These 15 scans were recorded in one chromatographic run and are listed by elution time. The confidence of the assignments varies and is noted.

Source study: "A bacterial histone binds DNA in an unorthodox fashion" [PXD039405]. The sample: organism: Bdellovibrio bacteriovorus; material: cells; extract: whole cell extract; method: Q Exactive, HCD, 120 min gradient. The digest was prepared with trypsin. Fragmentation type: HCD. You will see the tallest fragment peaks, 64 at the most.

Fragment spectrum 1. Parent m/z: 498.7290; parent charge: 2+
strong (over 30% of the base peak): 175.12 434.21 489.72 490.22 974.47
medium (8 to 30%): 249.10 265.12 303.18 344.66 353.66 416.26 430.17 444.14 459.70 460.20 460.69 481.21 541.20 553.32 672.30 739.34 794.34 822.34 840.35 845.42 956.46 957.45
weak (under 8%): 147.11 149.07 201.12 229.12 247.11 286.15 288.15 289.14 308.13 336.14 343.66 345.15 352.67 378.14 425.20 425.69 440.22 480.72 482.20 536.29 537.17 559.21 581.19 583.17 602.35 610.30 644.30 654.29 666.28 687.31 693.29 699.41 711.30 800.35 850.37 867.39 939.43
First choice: not identified

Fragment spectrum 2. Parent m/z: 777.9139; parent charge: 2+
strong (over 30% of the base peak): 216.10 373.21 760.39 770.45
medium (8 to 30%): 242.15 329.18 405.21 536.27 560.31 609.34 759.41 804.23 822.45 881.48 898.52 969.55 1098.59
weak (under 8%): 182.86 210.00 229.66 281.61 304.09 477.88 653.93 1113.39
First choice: TNLQEAQPLGNGK(+57.02)K
Certainty: moderate, 70%
Marked peaks: y(7)+ at 770.45; b(2)+ at 216.10; y(10)+ at 1098.59; y(9)+ at 969.55; y(8)-NH3+ at 881.48; LQ internal at 242.15; y(5)+ at 560.31; b(3)+ at 329.18; y(8)+ at 898.52

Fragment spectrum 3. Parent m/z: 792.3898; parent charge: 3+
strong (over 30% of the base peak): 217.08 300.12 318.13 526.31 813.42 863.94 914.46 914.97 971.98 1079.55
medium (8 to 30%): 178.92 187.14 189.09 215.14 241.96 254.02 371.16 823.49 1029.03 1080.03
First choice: TDTLDTTGETLETRPTDHLTR as its M+2 isotope
Certainty: strong, 90%
Mods: none | Chemical formula: C97H161N29O40 | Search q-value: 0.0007 | Order not fixed by the main ion series: T1-D2, G8-D17, H18-R21
Marked peaks: y(17)++ at 971.98; y(16)++ iso1 at 914.97; y(4)+ at 526.31; b(2)+ at 217.08; y(14)++ at 813.42; b(3)-H2O+ at 300.12; y(15)++ at 863.94; y(16)++ at 914.46; b(3)+ at 318.13; TL-CO internal at 187.14; TL internal at 215.14; a(2)+ at 189.09

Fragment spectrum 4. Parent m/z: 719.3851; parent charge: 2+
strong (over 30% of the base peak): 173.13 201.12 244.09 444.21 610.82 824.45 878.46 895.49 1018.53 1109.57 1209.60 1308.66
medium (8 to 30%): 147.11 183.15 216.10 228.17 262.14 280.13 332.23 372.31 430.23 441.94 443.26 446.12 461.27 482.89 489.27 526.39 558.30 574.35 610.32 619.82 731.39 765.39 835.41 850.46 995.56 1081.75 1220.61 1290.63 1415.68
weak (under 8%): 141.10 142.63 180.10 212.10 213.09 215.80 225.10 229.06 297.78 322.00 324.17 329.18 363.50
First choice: KVTTEFEINLDK as its M+1 isotope
Certainty: very strong, 99%
Mods: none | Chemical formula: C64H105N15O22 | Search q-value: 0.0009 | Order not fixed by the main ion series: T3-E5, N9-L10
Marked peaks: y(10)+ at 1209.60; y(11)+ at 1308.66; y(7)+ at 878.46; y(4)+ at 489.27; y(2)+ at 262.14; y(1)+ at 147.11; b(11)+ at 1290.63; y(6)+ at 731.39; b(2)+ at 228.17; b(7)+ at 835.41

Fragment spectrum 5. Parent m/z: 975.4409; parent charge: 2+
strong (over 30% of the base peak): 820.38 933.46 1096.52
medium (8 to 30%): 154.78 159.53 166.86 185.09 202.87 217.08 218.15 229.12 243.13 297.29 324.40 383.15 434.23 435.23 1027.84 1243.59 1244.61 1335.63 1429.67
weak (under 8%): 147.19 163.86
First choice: SETTTDAFYLGNNTTDAK as its M+1 isotope
Certainty: strong, 90%
Mods: none | Chemical formula: C82H125N21O34 | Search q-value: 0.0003 | Order not fixed by the main ion series: S1-E2, D6-A7, G11-T14, T15-D16, A17-K18
Marked peaks: y(8)+ at 820.38; y(10)+ at 1096.52; y(9)+ at 933.46; y(13)+ at 1429.67; y(11)+ at 1243.59; b(2)+ at 217.08; y(4)+ at 434.23; y(2)+ at 218.15

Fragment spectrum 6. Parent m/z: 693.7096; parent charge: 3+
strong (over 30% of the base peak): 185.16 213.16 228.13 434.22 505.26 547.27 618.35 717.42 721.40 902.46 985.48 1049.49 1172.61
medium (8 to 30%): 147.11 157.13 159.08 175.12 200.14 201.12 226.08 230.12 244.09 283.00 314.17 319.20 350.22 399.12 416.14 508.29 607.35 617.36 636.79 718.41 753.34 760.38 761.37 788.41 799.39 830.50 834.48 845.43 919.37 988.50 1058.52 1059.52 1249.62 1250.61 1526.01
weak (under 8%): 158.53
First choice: VIHSAVGGINEGDIVLAN(+0.98)TAK
Certainty: very strong, 99%
Mods: deamidation on N18 | Chemical formula: C90H151N25O31 | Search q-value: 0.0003 | Order not fixed by the main ion series: V1-I2, S4-A5, N10-D13, T19-A20
Marked peaks: y(7)+ at 717.42; b(8)+ at 721.40; y(5)+ at 505.26; y(6)+ at 618.35; a(2)+ at 185.16; b(2)+ at 213.16; y(4)+ at 434.22; IN internal at 228.13; b(6)+ at 607.35; b(9)+ at 834.48; y(1)+ at 147.11; y(3)+ at 319.20; b(5)+ at 508.29; b(13)+ at 1249.62; y(8)+ at 830.50; b(3)+ at 350.22; y(2)-H2O+ at 200.14; NE-H2O internal at 226.08; y(2)-NH3+ at 201.12; SA internal at 159.08; NE internal at 244.09; NEGD internal at 416.14

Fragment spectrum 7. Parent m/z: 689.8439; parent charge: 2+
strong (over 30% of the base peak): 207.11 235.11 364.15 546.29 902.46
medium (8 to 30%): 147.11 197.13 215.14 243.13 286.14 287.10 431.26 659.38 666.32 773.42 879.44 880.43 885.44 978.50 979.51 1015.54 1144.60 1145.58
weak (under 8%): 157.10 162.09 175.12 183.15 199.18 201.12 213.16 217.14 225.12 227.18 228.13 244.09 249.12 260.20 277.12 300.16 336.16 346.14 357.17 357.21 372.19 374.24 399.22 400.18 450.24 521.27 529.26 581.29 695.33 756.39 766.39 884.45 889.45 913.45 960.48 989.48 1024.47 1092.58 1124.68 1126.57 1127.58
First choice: SFEIENLN(+0.98)GNIK
Certainty: very strong, 99%
Mods: deamidation on N8 | Chemical formula: C60H95N15O22 | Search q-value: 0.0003 | Order not fixed by the main ion series: S1-F2
Marked peaks: a(2)+ at 207.11; b(2)+ at 235.11; y(5)+ at 546.29; y(8)+ at 902.46; b(3)+ at 364.15; y(4)+ at 431.26; y(9)+ at 1015.54; y(7)+ at 773.42; EI-CO internal at 215.14; y(6)+ at 659.38; EI internal at 243.13; LN(+0.98)G internal at 286.14; y(8)-NH3+ at 885.44; y(1)+ at 147.11; N(+0.98)GN internal at 287.10; FE internal at 277.12; y(8)-H2O+ at 884.45; NLN(+0.98)G internal at 400.18; y(7)-NH3+ at 756.39; EN internal at 244.09; y(5)-NH3+ at 529.26; y(10)-H2O+ iso1 at 1127.58; b(3)-H2O+ at 346.14; a(3)+ at 336.16; EI-H2O internal at 225.12; y(2)+ at 260.20; y(10)-H2O+ at 1126.57; NL internal at 228.13; IEN internal at 357.17; y(3)+ at 374.24; y(3)-NH3+ at 357.21; FE-CO internal at 249.12

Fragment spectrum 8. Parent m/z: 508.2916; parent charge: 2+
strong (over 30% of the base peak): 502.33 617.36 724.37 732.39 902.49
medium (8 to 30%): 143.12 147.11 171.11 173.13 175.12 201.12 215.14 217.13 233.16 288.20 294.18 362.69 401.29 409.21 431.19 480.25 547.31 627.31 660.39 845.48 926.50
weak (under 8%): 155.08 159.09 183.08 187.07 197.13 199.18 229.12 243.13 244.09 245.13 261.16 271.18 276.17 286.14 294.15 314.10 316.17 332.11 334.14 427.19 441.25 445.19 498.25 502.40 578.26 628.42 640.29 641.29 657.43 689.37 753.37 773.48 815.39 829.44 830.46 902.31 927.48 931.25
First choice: LGIDDTLIR
Certainty: very strong, 99%
Mods: none | Chemical formula: C44H78N12O15 | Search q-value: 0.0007 | Order not fixed by the main ion series: none
Marked peaks: y(6)+ at 732.39; y(8)+ at 902.49; y(4)+ at 502.33; y(5)+ at 617.36; y(7)+ at 845.48; b(2)+ at 171.11; y(1)+ at 175.12; a(2)+ at 143.12; y(3)+ at 401.29; ID-CO internal at 201.12; y(2)+ at 288.20; TL internal at 215.14; y(2)-NH3+ at 271.18; ID internal at 229.12; TL-H2O internal at 197.13; DDT internal at 332.11; DDT-H2O internal at 314.10; GID internal at 286.14; IDDT internal at 445.19

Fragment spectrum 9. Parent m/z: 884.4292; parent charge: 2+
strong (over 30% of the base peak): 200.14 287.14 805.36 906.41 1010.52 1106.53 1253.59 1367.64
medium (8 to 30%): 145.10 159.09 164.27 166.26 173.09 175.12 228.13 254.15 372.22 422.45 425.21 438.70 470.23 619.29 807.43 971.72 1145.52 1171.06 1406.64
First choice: TANINFSITGEIDEDK as its M+1 isotope
Certainty: very strong, 99%
Mods: none | Chemical formula: C75H119N19O30 | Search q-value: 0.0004 | Order not fixed by the main ion series: T1-A2, S7-I8, G10-E11, I12-K16
Marked peaks: y(8)+ at 906.41; b(3)+ at 287.14; y(12)+ at 1367.64; y(10)+ at 1106.53; NI-CO internal at 200.14; y(7)+ at 805.36; y(11)+ at 1253.59; NI internal at 228.13; b(2)+ at 173.09; y(5)+ at 619.29; a(2)+ at 145.10

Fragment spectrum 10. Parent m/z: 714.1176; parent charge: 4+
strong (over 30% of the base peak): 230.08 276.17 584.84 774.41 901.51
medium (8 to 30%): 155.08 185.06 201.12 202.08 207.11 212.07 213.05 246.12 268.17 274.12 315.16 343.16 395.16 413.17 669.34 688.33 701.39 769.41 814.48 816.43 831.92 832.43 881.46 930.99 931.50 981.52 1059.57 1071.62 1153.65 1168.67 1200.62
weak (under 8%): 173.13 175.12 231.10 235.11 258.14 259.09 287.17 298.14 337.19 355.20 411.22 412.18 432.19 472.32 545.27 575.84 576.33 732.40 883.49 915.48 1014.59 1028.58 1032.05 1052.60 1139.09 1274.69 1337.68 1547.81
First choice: DNISFGTGVTVVDPLHGDIVKPAEDTR as its M+1 isotope
Certainty: very strong, 99%
Mods: none | Chemical formula: C124H198N34O43 | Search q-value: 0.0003 | Order not fixed by the main ion series: D1-N2, S4-T7, G8-V9, P14-L15, G17-D18, P22-D25
Marked peaks: b(2)+ at 230.08; y(2)+ at 276.17; y(14)++ at 774.41; y(18)++ at 981.52; y(6)+ at 688.33; y(16)++ at 881.46; y(11)+ at 1200.62; y(15)++ iso1 at 832.43; SF-CO internal at 207.11; y(12)++ at 669.34; y(15)++ at 831.92; y(17)++ iso1 at 931.50; a(3)+ at 315.16; a(2)+ at 202.08; b(3)+ at 343.16; b(4)-NH3+ at 413.17; b(2)-NH3+ at 213.05; y(7)+ at 816.43; IS internal at 201.12; b(2)-H2O+ at 212.07; y(20)++ at 1059.57; y(17)++ at 930.99; IS-CO internal at 173.13; y(8)+ at 915.48; y(9)+ at 1028.58; b(4)-H2O+ at 412.18; y(1)+ at 175.12; y(12)+ at 1337.68; SF internal at 235.11; y(14)+ at 1547.81; PAE internal at 298.14; TGV internal at 258.14; VVDP internal at 411.22

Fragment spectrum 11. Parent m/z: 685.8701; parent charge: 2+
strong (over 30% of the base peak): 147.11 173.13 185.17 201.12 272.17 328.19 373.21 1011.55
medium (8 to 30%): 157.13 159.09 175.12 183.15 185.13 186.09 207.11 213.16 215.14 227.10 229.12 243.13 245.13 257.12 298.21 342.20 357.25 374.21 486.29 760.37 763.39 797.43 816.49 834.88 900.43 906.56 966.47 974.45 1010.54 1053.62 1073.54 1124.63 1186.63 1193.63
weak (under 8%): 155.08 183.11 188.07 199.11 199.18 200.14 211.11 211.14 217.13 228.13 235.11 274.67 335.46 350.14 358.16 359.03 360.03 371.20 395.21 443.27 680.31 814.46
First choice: ALIVDVMELDPR
Certainty: very strong, 99%
Mods: none | Chemical formula: C60H103N15O19S | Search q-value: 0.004 | Order not fixed by the main ion series: A1-L2, D5-V6, M7-D10
Marked peaks: y(2)+ at 272.17; IVD internal at 328.19; y(1)+ at 175.12; y(8)+ at 974.45; a(2)+ at 157.13; b(3)+ at 298.21; b(2)+ at 185.13; y(9)+ at 1073.54; y(10)+ at 1186.63; y(6)+ at 760.37; ELD internal at 358.16

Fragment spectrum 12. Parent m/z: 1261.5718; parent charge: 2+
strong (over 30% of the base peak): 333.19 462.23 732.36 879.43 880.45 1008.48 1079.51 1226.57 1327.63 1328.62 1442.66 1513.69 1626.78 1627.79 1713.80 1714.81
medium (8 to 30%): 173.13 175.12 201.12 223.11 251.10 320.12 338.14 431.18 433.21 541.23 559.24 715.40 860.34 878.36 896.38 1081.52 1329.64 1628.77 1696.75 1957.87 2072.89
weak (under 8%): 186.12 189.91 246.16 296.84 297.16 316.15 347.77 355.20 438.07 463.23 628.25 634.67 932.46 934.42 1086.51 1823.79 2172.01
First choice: SYSLDDQSLADTFAEFGNVESAR
Certainty: very strong, 99%
Mods: none | Chemical formula: C108H160N28O42 | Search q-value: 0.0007 | Order not fixed by the main ion series: S1-Y2, L4-Q7, G17-V19
Marked peaks: y(14)+ at 1513.69; y(10)+ at 1079.51; y(13)+ at 1442.66; y(8)+ at 879.43; y(16)+ iso1 at 1714.81; y(7)+ at 732.36; y(12)+ at 1327.63; y(16)+ at 1713.80; y(9)+ at 1008.48; y(15)+ iso1 at 1627.79; y(15)+ at 1626.78; y(4)+ at 462.23; y(11)+ at 1226.57; y(3)+ at 333.19; a(2)+ at 223.11; b(3)-H2O+ at 320.12; b(8)-H2O+ at 878.36; b(3)+ at 338.14; b(2)+ at 251.10; SL internal at 201.12; y(1)+ at 175.12; SLDD internal at 431.18; b(4)-H2O+ at 433.21; SL-CO internal at 173.13; b(8)+ at 896.38; y(2)+ at 246.16; SLD internal at 316.15

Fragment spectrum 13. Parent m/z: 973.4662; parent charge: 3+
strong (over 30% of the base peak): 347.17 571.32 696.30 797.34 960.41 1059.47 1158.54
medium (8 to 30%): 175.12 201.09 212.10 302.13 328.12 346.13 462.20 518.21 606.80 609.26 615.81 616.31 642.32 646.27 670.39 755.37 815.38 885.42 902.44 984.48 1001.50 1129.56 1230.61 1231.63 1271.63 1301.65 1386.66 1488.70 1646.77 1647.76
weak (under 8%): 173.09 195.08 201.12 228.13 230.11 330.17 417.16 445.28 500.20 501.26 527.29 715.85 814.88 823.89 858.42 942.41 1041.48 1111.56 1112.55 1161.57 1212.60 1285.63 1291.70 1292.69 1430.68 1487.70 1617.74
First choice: VGIGEANNFVQTAETDIVVYTSFDGDR as its M+1 isotope
Certainty: very strong, 99%
Mods: none | Chemical formula: C127H193N33O46 | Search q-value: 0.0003 | Order not fixed by the main ion series: V1-A6, G25-D26
Marked peaks: y(8)+ at 960.41; y(9)+ at 1059.47; y(10)+ at 1158.54; y(3)+ at 347.17; y(7)+ at 797.34; y(6)+ at 696.30; b(10)+ at 1001.50; b(11)+ at 1129.56; b(16)+ iso1 at 1647.76; y(5)+ at 609.26; b(9)+ at 902.44; y(1)+ at 175.12; b(16)+ at 1646.77; b(9)-NH3+ at 885.42; b(10)-NH3+ at 984.48; y(12)+ at 1386.66; EA internal at 201.09; b(8)+ at 755.37; TAE internal at 302.13; b(13)+ at 1301.65; y(13)+ iso1 at 1488.70; QT-H2O internal at 212.10; y(11)+ at 1271.63; b(12)+ at 1230.61; y(4)+ at 462.20; ETD-H2O internal at 328.12; ETD internal at 346.13; y(13)+ at 1487.70; b(14)+ at 1430.68; y(9)-H2O+ at 1041.48; QT internal at 230.11; AETD internal at 417.16; b(12)-H2O+ at 1212.60; VQ internal at 228.13; b(6)+ at 527.29; b(11)-H2O+ at 1111.56; TA internal at 173.09; TDI internal at 330.17; b(11)-NH3+ at 1112.55

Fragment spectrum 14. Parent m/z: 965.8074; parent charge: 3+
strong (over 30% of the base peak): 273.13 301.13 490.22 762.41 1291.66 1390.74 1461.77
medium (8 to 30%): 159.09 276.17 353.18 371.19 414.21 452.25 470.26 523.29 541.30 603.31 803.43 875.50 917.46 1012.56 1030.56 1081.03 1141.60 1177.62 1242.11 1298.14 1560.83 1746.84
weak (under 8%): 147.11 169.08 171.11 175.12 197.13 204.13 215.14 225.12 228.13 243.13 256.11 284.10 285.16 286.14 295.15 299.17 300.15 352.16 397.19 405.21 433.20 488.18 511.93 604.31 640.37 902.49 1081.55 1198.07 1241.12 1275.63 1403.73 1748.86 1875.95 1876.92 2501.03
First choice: NWLSSFGN(+0.98)LETDEFIEHIPFLETR
Certainty: moderate, 80%
Could also be: NWLSSFGNLETDEFIEHIPFLETR as its M+1 isotope (very weak, 5%)
Marked peaks for the leading candidate: y(6)+ at 762.41; a(2)+ at 273.13; b(2)+ at 301.13; y(18)++ at 1081.03; b(3)+ at 414.21; y(9)+ at 1141.60; y(7)+ at 875.50; y(8)+ at 1012.56; y(22)++ at 1298.14; immonium W at 159.09; y(2)+ at 276.17; LE-H2O internal at 225.12; b(2)-NH3+ at 284.10; y(20)++ at 1198.07; LE-CO internal at 215.14; y(3)+ at 405.21; LE internal at 243.13; y(1)+ at 175.12; GN(+0.98)L internal at 286.14

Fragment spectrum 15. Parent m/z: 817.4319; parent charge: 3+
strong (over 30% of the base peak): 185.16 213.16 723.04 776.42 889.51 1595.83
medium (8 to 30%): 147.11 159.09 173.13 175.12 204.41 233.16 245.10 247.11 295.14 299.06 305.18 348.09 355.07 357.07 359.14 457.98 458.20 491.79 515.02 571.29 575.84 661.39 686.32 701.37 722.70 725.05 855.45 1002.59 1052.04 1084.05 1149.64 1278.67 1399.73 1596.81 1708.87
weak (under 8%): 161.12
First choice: VLAPM(+15.99)NVIDAMEFLIDKVEGTK as its M+1 isotope
Certainty: weak, 60%
Could also be: VLAPMNVIDAM(+15.99)EFLIDKVEGTK as its M+1 isotope (very weak, 30%)
Marked peaks for the leading candidate: b(2)+ at 213.16; a(2)+ at 185.16; y(8)+ at 889.51; y(7)+ at 776.42; y(14)+ at 1595.83; y(15)+ at 1708.87; y(10)+ at 1149.64; PM(+15.99)N internal at 359.14; y(9)+ at 1002.59; PM(+15.99)NVID internal at 686.32; PM(+15.99) internal at 245.10; y(6)+ at 661.39; PM(+15.99)NVI internal at 571.29; y(3)+ at 305.18; PM(+15.99)NV internal at 458.20; y(1)+ at 147.11